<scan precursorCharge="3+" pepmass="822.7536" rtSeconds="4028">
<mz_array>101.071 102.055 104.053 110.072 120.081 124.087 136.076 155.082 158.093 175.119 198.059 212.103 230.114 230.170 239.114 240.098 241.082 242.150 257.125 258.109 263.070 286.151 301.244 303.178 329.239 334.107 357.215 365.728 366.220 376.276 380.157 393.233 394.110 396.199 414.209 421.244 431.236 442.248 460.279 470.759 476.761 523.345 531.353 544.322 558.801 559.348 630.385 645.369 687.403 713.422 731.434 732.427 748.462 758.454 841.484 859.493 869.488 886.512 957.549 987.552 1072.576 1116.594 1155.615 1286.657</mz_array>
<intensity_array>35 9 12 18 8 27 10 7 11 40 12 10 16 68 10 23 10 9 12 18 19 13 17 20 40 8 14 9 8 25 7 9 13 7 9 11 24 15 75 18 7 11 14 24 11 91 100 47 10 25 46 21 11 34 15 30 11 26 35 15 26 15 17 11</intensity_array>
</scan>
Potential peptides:
#1 [TMT6plex]-VMVATQQEMM[Oxidation]DAQLTLQQR, low
#2 [TMT6plex]-VMVATQQEM[Oxidation]MDAQLTLQQR, low
Too few site-determining ions to place the modification firmly.
Protein's organism: Mus musculus
Peak identities for the first candidate: 101.071 (Q immonium), 102.055 (E immonium), 104.053 (M immonium), 158.093 (y1-NH3+), 175.119 (y1+), 212.103 (internal TQ-H2O), 230.114 (internal TQ), 230.170 (cleaved tag), 240.098 (internal QE-H2O), 242.150 (internal QL), 257.125 (internal QQ), 258.109 (internal QE), 263.070 (internal M[Oxidation]D), 286.151 (y2-NH3+), 301.244 (a1+), 303.178 (y2+), 329.239 (b1+), 334.107 (internal M[Oxidation]DA), 394.110 (internal MM[Oxidation]D), 414.209 (y3-NH3+), 431.236 (y3+), 460.279 (b2+), 531.353 (a3+), 544.322 (y4+), 559.348 (b3+), 630.385 (b4+), 645.369 (y5+), 713.422 (b5-H2O+), 731.434 (b5+), 758.454 (y6+), 841.484 (b6-H2O+), 859.493 (b6+), 869.488 (y7-NH3+), 886.512 (y7+), 957.549 (y8+), 987.552 (b7+), 1072.576 (y9+), 1116.594 (b8+), 1155.615 (y10-CH4SO+), 1286.657 (y11-CH4SO+)

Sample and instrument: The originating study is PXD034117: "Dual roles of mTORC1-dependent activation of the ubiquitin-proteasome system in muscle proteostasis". Taxonomy: Mus musculus. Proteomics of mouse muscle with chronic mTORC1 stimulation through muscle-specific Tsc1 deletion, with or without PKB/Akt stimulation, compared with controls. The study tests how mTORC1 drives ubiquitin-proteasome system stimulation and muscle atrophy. Experimental condition: material: skeletal muscle. Enzyme: trypsin. Measured on Q Exactive HF.